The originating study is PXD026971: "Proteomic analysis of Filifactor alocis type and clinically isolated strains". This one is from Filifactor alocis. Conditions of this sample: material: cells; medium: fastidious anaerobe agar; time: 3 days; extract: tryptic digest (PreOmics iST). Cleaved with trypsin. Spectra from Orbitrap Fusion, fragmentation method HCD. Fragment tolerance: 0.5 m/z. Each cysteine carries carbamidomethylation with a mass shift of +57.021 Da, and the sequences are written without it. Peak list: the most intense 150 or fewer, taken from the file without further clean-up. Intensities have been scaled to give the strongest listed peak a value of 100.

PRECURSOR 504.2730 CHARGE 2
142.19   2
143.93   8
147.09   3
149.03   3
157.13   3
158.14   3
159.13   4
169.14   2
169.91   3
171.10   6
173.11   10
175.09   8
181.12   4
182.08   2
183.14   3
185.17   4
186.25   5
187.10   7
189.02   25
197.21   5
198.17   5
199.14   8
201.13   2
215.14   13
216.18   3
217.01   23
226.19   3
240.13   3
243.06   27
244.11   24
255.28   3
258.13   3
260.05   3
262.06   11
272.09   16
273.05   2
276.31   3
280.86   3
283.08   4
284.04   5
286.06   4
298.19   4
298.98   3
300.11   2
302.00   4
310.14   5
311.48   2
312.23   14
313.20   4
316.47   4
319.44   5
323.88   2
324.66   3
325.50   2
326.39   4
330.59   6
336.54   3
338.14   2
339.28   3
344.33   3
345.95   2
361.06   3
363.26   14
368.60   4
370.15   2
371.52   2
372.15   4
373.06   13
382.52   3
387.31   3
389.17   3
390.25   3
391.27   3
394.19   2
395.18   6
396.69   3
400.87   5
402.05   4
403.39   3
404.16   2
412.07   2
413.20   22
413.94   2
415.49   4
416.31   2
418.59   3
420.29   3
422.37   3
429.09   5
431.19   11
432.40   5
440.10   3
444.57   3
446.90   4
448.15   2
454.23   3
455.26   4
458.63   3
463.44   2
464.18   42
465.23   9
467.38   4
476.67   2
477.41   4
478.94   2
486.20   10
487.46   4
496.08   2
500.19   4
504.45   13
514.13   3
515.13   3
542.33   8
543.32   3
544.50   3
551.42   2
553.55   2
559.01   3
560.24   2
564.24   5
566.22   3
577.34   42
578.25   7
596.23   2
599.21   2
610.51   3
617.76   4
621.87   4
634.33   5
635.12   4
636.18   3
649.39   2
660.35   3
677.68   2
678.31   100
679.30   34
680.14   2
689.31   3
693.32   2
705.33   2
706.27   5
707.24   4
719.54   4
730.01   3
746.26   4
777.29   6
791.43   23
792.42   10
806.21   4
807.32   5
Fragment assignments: 175.09 y1+ +R, 262.06 y2+ +S, 363.26 y3+ +T, 464.18 y4+ +T, 577.34 y5+ +I, 678.31 y6+ +T, 791.43 y7+ +I, 217.01 b2+ +DT, 431.19 b4+ +IT, 312.23 b3-H2O+, 413.20 b4-H2O+, 189.02 a2+, 465.23 y4+ iso1, 578.25 y5+ iso1, 679.30 y6+ iso1, 792.42 y7+ iso1
First choice: DTITITTSR
Conf.: 99%
Monoisotopic mass: 1006.5295 Da | Precursor mass error: +1.9 ppm | Bonds covered: 7 of 8 | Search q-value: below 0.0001 | Neutral mass: 1006.531 Da | Residues whose order the peaks leave open: D1-T2